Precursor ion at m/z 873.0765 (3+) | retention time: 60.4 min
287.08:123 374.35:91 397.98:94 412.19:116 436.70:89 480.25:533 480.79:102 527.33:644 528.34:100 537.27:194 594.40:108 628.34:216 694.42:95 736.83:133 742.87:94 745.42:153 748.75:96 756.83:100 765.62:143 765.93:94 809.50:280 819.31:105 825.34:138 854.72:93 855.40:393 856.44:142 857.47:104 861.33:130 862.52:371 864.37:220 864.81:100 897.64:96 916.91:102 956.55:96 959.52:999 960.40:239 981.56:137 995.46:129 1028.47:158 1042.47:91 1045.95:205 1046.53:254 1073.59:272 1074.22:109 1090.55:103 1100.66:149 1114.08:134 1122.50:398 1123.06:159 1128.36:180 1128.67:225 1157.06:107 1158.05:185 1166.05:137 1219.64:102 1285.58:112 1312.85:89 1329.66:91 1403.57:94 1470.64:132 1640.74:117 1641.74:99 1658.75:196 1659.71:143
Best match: (+42.01)-MLSPGKEEVDNSSQNPPHTPASPR
How sure: 99%
PTMs: acetylation on the N-terminus | Formula: C109H173N33O40S | Calculated monoisotopic mass: 2616.2238 Da | Intensity explained: 53% | Protein: FCP1 homology domain-containing protein (AB1Y20_010666, A0AB34IS25) | Location: 1-24
Peak assignments:
287.08  b(2)
480.25  y(9)^2+
527.33  y(5)
537.27  y(10)^2+
628.34  y(6)
745.42  y(14)^2+
862.52  y(8)
916.91  y(17)^2+
959.52  y(9)
960.40  y(9) isotope
981.56  y(18)^2+
995.46  b(18)^2+ or b(9)-H2O
1045.95  b(19)^2+ or y(19)^2+
1073.59  y(10)
1074.22  y(20)^2+
1122.50  y(21)^2+
1128.67  b(10)
1157.06  y(22)-H2O^2+
1166.05  y(22)^2+
1329.66  b(12)
1640.74  b(15)-H2O
1641.74  b(15)-H2O isotope
1658.75  b(15)
1659.71  b(15) isotope

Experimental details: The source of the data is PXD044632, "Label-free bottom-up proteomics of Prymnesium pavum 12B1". The sample comes from Prymnesium parvum. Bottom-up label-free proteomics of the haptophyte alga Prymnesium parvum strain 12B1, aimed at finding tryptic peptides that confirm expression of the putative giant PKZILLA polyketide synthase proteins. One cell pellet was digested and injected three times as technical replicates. Proteins were digested with trypsin. Spectra were acquired by CID fragmentation; the instrument was Orbitrap Fusion. Fragment masses are of low resolution, good to about 0.5 m/z.